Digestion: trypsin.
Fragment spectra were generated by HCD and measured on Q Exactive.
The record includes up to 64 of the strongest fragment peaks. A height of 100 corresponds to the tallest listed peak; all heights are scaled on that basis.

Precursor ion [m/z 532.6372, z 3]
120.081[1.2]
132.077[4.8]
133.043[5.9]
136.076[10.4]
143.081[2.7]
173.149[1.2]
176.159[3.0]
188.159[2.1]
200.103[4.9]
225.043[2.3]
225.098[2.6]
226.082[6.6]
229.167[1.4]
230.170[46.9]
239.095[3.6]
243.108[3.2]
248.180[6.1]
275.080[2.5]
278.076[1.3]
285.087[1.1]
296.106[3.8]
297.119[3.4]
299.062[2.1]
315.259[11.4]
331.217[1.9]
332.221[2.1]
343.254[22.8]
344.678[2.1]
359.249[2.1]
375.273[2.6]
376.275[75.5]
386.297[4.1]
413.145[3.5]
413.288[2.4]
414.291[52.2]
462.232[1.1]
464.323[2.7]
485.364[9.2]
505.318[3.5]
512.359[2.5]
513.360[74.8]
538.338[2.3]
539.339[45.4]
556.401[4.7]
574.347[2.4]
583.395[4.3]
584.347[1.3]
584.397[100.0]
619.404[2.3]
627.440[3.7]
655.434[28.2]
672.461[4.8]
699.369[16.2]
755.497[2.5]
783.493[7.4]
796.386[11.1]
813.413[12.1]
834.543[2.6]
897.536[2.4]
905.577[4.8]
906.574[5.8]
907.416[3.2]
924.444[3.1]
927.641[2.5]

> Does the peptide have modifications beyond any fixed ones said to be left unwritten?
Yes, the following: a TMT 6/10/11-plex tag on the N-terminus, carbamidomethylation on C8 and a TMT 6/10/11-plex tag on K10.

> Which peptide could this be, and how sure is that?
* [TMT6plex]-IAVAAQNC[Carbamidomethyl]YK[TMT6plex]: 99%

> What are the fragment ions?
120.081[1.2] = ?
132.077[4.8] = ?
133.043[5.9] = C(cam) immonium
136.076[10.4] = Y immonium
143.081[2.7] = internal AA
173.149[1.2] = ?
176.159[3.0] = ?
188.159[2.1] = ?
200.103[4.9] = internal AQ
225.043[2.3] = ?
225.098[2.6] = ?
226.082[6.6] = ?
229.167[1.4] = ?
230.170[46.9] = whole tag
239.095[3.6] = ?
243.108[3.2] = internal QN
248.180[6.1] = ?
275.080[2.5] = internal NC[Carbamidomethyl]
278.076[1.3] = ?
285.087[1.1] = ?
296.106[3.8] = ?
297.119[3.4] = ?
299.062[2.1] = ?
315.259[11.4] = a1
331.217[1.9] = ?
332.221[2.1] = ?
343.254[22.8] = b1
344.678[2.1] = ?
359.249[2.1] = y1-NH3
375.273[2.6] = ?
376.275[75.5] = y1
386.297[4.1] = a2
413.145[3.5] = ?
413.288[2.4] = ?
414.291[52.2] = b2
462.232[1.1] = ?
464.323[2.7] = ?
485.364[9.2] = a3
505.318[3.5] = ?
512.359[2.5] = ?
513.360[74.8] = b3
538.338[2.3] = ?
539.339[45.4] = y2
556.401[4.7] = a4
574.347[2.4] = ?
583.395[4.3] = ?
584.347[1.3] = ?
584.397[100.0] = b4
619.404[2.3] = ?
627.440[3.7] = a5
655.434[28.2] = b5
672.461[4.8] = ?
699.369[16.2] = y3
755.497[2.5] = a6
783.493[7.4] = b6
796.386[11.1] = y4-NH3
813.413[12.1] = y4
834.543[2.6] = ?
897.536[2.4] = b7
905.577[4.8] = ?
906.574[5.8] = ?
907.416[3.2] = ?
924.444[3.1] = y5-NH3
927.641[2.5] = ?

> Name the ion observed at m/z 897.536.
m/z 897.536 is b7: the first 7 residues (IAVAAQN), charge 1+.

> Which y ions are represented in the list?
y1, y2, y3 and y4.